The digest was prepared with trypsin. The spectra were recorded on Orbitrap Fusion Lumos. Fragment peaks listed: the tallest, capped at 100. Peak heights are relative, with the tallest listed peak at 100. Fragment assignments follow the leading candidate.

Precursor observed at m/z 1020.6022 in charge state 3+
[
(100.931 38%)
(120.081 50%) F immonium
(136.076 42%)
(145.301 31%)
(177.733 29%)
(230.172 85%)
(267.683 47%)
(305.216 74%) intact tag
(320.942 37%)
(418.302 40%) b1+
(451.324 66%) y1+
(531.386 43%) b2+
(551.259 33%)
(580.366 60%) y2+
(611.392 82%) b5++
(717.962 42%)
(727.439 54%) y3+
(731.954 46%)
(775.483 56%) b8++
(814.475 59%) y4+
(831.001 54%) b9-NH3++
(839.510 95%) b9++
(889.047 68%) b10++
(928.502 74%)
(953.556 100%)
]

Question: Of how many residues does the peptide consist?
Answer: 18 residues in total.

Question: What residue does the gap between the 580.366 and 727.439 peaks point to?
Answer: A residue mass of 147.068, that of phenylalanine (F), matches the observed gap of 147.073.

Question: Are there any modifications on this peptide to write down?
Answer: Yes, it carries a TMTpro tag on the N-terminus, a TMTpro tag on K3 and a TMTpro tag on K18.

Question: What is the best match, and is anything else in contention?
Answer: (+304.21)-LIK(+304.21)EELQSQVELLNSFEK(+304.21) 99%